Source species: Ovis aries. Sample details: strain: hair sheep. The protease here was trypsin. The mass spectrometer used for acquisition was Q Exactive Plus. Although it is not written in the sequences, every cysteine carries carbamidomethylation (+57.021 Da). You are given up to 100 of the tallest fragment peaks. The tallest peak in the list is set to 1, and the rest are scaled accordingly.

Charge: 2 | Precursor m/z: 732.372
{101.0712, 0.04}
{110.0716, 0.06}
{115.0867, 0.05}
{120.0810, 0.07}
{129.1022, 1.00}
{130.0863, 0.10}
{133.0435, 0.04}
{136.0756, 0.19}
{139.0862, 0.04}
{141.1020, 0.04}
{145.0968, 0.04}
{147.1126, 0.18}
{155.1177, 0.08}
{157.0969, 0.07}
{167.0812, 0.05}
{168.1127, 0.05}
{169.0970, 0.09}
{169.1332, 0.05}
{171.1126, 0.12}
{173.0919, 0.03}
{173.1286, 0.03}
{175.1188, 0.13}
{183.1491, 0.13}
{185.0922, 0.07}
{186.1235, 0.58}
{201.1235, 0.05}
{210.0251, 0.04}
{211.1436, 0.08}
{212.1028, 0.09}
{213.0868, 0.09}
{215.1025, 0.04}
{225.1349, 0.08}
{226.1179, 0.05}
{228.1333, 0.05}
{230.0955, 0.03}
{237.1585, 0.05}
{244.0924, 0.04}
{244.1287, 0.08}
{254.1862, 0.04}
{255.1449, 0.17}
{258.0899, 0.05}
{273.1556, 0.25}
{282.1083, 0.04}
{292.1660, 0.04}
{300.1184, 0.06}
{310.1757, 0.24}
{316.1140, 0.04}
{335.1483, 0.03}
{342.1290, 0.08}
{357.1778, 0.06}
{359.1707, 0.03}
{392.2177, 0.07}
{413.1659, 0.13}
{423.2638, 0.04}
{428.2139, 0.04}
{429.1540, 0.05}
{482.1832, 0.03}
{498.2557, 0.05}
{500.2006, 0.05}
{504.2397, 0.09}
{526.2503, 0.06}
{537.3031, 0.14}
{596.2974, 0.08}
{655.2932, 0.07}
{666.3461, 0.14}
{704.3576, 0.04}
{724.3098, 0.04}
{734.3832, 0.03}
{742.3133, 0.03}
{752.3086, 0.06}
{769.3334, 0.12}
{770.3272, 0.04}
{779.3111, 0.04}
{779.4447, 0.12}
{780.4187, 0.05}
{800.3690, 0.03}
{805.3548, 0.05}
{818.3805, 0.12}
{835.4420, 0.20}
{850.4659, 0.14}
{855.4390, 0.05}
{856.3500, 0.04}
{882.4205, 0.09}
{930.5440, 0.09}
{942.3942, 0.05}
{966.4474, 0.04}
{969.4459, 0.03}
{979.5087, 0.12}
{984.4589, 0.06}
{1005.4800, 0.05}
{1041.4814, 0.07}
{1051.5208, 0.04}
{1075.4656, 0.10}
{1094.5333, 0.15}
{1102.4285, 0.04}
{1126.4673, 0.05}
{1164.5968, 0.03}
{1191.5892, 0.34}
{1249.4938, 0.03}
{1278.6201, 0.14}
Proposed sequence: GKSPDEALENIYK [confident]
Mods: none
Calculated mass: 1462.7304 Da
Intensity explained: 54%
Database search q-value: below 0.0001
Observed mass: 1462.729 Da
Residues whose order the peaks leave open: G1-K2, A7-L8
Ions assigned:
147.1126  y1 +K
310.1757  y2 +Y
423.2638  y3 +I
537.3031  y4 +N
666.3461  y5 +E
850.4659  y7 +AL
979.5087  y8 +E
1094.5333  y9 +D
1191.5892  y10 +P
596.2974  y10 2+
1278.6201  y11 +S
186.1235  b2 +GK
273.1556  b3 +S
1041.4814  b10
129.1022  y1-H2O
130.0863  y1-NH3
292.1660  y2-H2O
168.1127  b2-H2O
169.0970  b2-NH3
255.1449  b3-H2O
282.1083  int. SPD-H2O
300.1184  int. SPD
316.1140  int. DEA
342.1290  int. PDE
357.1778  int. LEN
413.1659  int. PDEA
428.2139  int. KSPD
526.2503  int. PDEAL
655.2932  int. PDEALE
136.0756  imm(Y)